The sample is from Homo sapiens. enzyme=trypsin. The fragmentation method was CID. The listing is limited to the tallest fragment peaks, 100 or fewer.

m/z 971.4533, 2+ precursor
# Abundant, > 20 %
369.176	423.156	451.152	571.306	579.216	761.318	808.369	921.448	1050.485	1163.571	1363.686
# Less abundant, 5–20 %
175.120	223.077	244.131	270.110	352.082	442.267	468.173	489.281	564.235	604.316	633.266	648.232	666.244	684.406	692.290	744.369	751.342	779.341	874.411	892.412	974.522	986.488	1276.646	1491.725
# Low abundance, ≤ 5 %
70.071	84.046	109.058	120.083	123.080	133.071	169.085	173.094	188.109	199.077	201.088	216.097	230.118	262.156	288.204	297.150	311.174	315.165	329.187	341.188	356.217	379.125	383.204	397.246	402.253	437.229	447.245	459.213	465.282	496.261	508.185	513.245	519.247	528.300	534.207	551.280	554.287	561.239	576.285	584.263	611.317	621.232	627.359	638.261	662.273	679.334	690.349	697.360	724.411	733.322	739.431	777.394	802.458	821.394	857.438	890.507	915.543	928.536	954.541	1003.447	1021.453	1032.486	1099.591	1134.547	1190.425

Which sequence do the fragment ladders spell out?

Since the precursor at m/z 971.4533 has charge 2+, its neutral mass is 1940.892 Da.

Reading the y ions from the C-terminus, with water plus a proton (19.018) as the start:
y1 175.120: +156.102 = R
y2 288.204: +113.084 = L/I
y3 402.253: +114.049 = N
y4 489.281: +87.028 = S
y5 604.316: +115.035 = D
y6 751.342: +147.026 = M(+15.99)
y7 808.369: +57.027 = G
y8 921.448: +113.079 = L/I
y9 1050.485: +129.037 = E
y10 1163.571: +113.086 = L/I
y11 1276.646: +113.075 = L/I
y12 1363.686: +87.040 = S
From the last y ion up to MH+: 578.21 = a gap, not read here

For the b series, read from the N-terminus and start from a proton (1.007):
b2 201.088: +200.081 = a gap consistent with A + E
b3 352.082: +150.994 = C(+47.98)
b4 451.152: +99.070 = V
b5 579.216: +128.064 = Q
b6 666.244: +87.028 = S
b8 892.412: +226.168 = perhaps L/I + L/I
b9 1021.453: +129.041 = E
b10 1134.547: +113.094 = L/I

The steps fix [200.081 Da]C(triox)VQSLLELGM(ox)DSNLR, where a mass stands for residues that they leave open. Each L may be isoleucine.

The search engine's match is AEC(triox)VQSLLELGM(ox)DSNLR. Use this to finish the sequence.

200.081 = AE (calculated 200.080)
Peptide mass: 1940.882 Da (calculated).

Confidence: very likely
Marked peaks:
y1 175.120
y2 288.204
y3 402.253
y4 489.281
y5 604.316
y6 751.342
y7 808.369
y8 921.448
y9 1050.485
y10 1163.571
y11 1276.646
y12 1363.686
b2 201.088
b3 352.082
b4 451.152
b5 579.216
b6 666.244
b8 892.412
b9 1021.453
b10 1134.547
y6-H2O 733.322
y7-CH4SO 744.369
y9-CH4SO 986.488
y9-H2O 1032.486
b6-H2O 648.232
b7-H2O 761.318
b8-H2O 874.411
b9-H2O 1003.447
a2 173.094
a4 423.156
internal QS 216.097
internal VQS 315.165
internal LLE 356.217
internal QSLL 442.267
E-H2O immonium 84.046